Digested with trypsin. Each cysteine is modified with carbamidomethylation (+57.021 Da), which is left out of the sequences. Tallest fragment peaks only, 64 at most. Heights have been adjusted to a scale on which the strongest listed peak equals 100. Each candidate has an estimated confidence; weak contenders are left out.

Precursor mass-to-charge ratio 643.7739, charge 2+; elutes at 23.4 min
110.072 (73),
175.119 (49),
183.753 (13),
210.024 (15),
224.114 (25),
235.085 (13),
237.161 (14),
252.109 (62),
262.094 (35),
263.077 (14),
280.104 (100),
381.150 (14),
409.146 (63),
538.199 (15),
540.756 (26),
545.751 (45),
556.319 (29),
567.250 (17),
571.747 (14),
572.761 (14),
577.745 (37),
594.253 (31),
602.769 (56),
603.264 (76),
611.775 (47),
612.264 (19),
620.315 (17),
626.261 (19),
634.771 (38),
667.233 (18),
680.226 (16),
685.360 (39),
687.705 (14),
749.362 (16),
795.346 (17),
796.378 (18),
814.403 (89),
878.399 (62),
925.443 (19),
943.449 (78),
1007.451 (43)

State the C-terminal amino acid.
Arginine [R].

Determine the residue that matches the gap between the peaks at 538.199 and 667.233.
The separation is 129.034, consistent with glutamate (E) at residue mass 129.043.

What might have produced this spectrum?
(+27.99)-NHEEEM(+15.99)NALR (0.90)

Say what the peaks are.
280.104  b2
814.403  y7-CH4SO
943.449  y8-CH4SO
110.072  imm H
409.146  b3
252.109  a2
878.399  y7
175.119  y1
611.775  parent-CH4SO²⁺
1007.451  y8
685.360  y6-CH4SO
634.771  parent-H2O²⁺
262.094  b2-H2O
556.319  y5-CH4SO
540.756  y9-CH4SO²⁺
667.233  b5
620.315  y5
749.362  y6
538.199  b4
263.077  b2-NH3
572.761  y9²⁺
381.150  a3